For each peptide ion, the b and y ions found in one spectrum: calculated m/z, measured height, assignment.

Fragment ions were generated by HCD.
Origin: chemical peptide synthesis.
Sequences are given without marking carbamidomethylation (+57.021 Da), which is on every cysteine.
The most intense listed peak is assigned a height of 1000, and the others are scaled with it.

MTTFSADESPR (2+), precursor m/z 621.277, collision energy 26
1) m_z 233.10 | relInt 340 | ion b2
2) m_z 272.17 | relInt 70 | ion y2
3) m_z 334.14 | relInt 100 | ion b3
4) m_z 359.20 | relInt 160 | ion y3
5) m_z 454.71 | relInt 80 | ion y8++
6) m_z 481.21 | relInt 60 | ion b4
7) m_z 488.25 | relInt 120 | ion y4
8) m_z 505.23 | relInt 210 | ion y9++
9) m_z 555.76 | relInt 100 | ion y10++
10) m_z 603.27 | relInt 610 | ion y5
11) m_z 639.28 | relInt 130 | ion b6
12) m_z 674.31 | relInt 320 | ion y6
13) m_z 761.34 | relInt 1000 | ion y7
14) m_z 908.41 | relInt 550 | ion y8
15) m_z 1009.46 | relInt 730 | ion y9
16) m_z 1110.51 | relInt 180 | ion y10

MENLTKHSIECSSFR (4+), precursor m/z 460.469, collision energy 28
1) m_z 175.12 | relInt 240 | ion y1
2) m_z 205.11 | relInt 40 | ion y3++
3) m_z 248.63 | relInt 50 | ion y4++
4) m_z 261.09 | relInt 230 | ion b2
5) m_z 314.49 | relInt 20 | ion b8+++
6) m_z 322.19 | relInt 500 | ion y2
7) m_z 328.64 | relInt 80 | ion y5++
8) m_z 375.13 | relInt 120 | ion b3
9) m_z 395.20 | relInt 70 | ion b10+++
10) m_z 409.22 | relInt 1000 | ion y3
11) m_z 417.54 | relInt 30 | ion y10+++
12) m_z 427.71 | relInt 40 | ion b7++
13) m_z 448.54 | relInt 50 | ion b11+++
14) m_z 471.23 | relInt 170 | ion b8++
15) m_z 488.22 | relInt 50 | ion b4
16) m_z 488.91 | relInt 20 | ion y12+++
17) m_z 496.25 | relInt 950 | ion y4
18) m_z 526.93 | relInt 60 | ion y13+++
19) m_z 527.77 | relInt 90 | ion b9++
20) m_z 561.75 | relInt 50 | ion y9++
21) m_z 569.94 | relInt 190 | ion y14+++
22) m_z 592.29 | relInt 290 | ion b10++
23) m_z 625.80 | relInt 50 | ion y10++
24) m_z 656.28 | relInt 380 | ion y5
25) m_z 672.31 | relInt 120 | ion b11++
26) m_z 676.32 | relInt 110 | ion y11++
27) m_z 715.82 | relInt 40 | ion b12++
28) m_z 717.36 | relInt 20 | ion b6
29) m_z 732.87 | relInt 80 | ion y12++
30) m_z 785.32 | relInt 180 | ion y6
31) m_z 941.45 | relInt 20 | ion b8
32) m_z 985.44 | relInt 30 | ion y8

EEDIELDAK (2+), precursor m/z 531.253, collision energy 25
1) m_z 147.11 | relInt 50 | ion y1
2) m_z 218.15 | relInt 180 | ion y2
3) m_z 259.09 | relInt 80 | ion b2
4) m_z 333.18 | relInt 200 | ion y3
5) m_z 344.70 | relInt 30 | ion y6++
6) m_z 374.12 | relInt 40 | ion b3
7) m_z 402.21 | relInt 30 | ion y7++
8) m_z 446.26 | relInt 350 | ion y4
9) m_z 575.30 | relInt 1000 | ion y5
10) m_z 688.39 | relInt 140 | ion y6
11) m_z 803.41 | relInt 320 | ion y7
12) m_z 932.46 | relInt 20 | ion y8

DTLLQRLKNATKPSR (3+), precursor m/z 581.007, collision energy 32
1) m_z 175.12 | relInt 288 | ion y1
2) m_z 180.11 | relInt 25 | ion y3++
3) m_z 217.08 | relInt 288 | ion b2
4) m_z 244.15 | relInt 25 | ion y4++
5) m_z 262.15 | relInt 25 | ion y2
6) m_z 294.68 | relInt 38 | ion y5++
7) m_z 330.17 | relInt 125 | ion b3
8) m_z 359.20 | relInt 363 | ion y3
9) m_z 364.21 | relInt 25 | ion b6++
10) m_z 387.22 | relInt 150 | ion y7++
11) m_z 443.25 | relInt 50 | ion b4
12) m_z 451.26 | relInt 50 | ion y8++
13) m_z 487.30 | relInt 137 | ion y4
14) m_z 541.82 | relInt 100 | ion b9++
15) m_z 577.34 | relInt 88 | ion b10++
16) m_z 585.86 | relInt 188 | ion y10++
17) m_z 588.35 | relInt 275 | ion y5
18) m_z 649.89 | relInt 712 | ion y11++
19) m_z 659.38 | relInt 225 | ion y6
20) m_z 691.91 | relInt 100 | ion b12++
21) m_z 706.43 | relInt 1000 | ion y12++
22) m_z 727.41 | relInt 75 | ion b6
23) m_z 762.97 | relInt 562 | ion y13++
24) m_z 773.43 | relInt 300 | ion y7
25) m_z 783.95 | relInt 38 | ion b14++
26) m_z 813.49 | relInt 38 | ion y14++
27) m_z 840.49 | relInt 62 | ion b7
28) m_z 901.52 | relInt 50 | ion y8
29) m_z 968.59 | relInt 75 | ion b8

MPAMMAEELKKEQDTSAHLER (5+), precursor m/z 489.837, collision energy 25
1) m_z 277.66 | relInt 91 | ion y4++
2) m_z 300.14 | relInt 227 | ion b3
3) m_z 407.21 | relInt 227 | ion y7++
4) m_z 417.25 | relInt 227 | ion y3
5) m_z 431.18 | relInt 182 | ion b4
6) m_z 481.25 | relInt 182 | ion y12+++
7) m_z 518.95 | relInt 318 | ion y13+++
8) m_z 554.30 | relInt 136 | ion y4
9) m_z 561.96 | relInt 273 | ion y14+++
10) m_z 593.28 | relInt 91 | ion y10++
11) m_z 604.97 | relInt 273 | ion y15+++
12) m_z 628.65 | relInt 727 | ion y16+++
13) m_z 657.33 | relInt 273 | ion y11++
14) m_z 672.33 | relInt 955 | ion y17+++
15) m_z 712.37 | relInt 136 | ion y6
16) m_z 716.01 | relInt 1000 | ion y18+++
17) m_z 721.37 | relInt 136 | ion y12++
18) m_z 739.69 | relInt 545 | ion y19+++
19) m_z 842.44 | relInt 91 | ion y14++
20) m_z 942.48 | relInt 136 | ion y16++